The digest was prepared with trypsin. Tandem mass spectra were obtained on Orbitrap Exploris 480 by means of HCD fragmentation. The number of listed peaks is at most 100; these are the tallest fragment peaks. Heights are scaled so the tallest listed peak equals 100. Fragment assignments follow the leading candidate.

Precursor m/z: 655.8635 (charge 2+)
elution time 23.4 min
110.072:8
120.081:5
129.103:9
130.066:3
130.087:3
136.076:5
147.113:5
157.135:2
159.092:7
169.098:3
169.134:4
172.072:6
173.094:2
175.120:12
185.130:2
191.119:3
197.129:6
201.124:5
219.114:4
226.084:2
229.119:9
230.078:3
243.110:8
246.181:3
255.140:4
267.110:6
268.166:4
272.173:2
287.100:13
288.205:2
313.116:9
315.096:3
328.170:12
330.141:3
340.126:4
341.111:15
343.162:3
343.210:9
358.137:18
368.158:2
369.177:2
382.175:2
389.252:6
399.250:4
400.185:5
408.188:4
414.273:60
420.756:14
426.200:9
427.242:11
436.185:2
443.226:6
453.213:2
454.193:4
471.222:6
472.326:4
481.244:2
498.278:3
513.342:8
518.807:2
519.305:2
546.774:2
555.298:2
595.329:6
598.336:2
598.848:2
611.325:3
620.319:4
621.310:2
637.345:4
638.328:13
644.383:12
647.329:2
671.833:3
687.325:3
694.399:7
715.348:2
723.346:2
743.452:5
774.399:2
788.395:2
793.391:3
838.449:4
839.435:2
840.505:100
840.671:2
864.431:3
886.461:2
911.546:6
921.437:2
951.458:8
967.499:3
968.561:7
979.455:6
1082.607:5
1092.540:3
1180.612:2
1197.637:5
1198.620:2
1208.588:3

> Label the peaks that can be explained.
147.113 (y1+), 246.181 (y2+), 414.273 (y4+), 513.342 (y5+), 644.383 (y6+), 743.452 (y7+), 840.505 (y8+), 420.756 (y8++), 911.546 (y9+), 968.561 (y10+), 1082.607 (y11+), 1197.637 (y12+), 229.119 (b2+), 343.162 (b3+), 400.185 (b4+), 471.222 (b5+), 129.103 (y1-H2O+), 130.087 (y1-NH3+), 1180.612 (y12-NH3+), 382.175 (b4-H2O+), 453.213 (b5-H2O+), 454.193 (b5-NH3+), 201.124 (a2+), 443.226 (a5+), 169.098 (AP internal), 169.134 (PV-CO internal), 172.072 (NG internal), 197.129 (PV internal), 230.078 (DN internal), 243.110 (NGA internal), 268.166 (APV internal), 287.100 (DNG internal), 328.170 (PVM internal), 358.137 (DNGA internal), 427.242 (PVMV internal), 595.329 (PVMVPA internal)

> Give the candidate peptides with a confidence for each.
IDNGAPVMVPAVK (confident)

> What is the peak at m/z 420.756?
The peak at m/z 420.756 comes from y8++, that is, the last 8 residues (PVMVPAVK), charge 2+.

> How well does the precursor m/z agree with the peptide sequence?
Compared with the calculated m/z (655.8605), the error amounts to +4.6 ppm.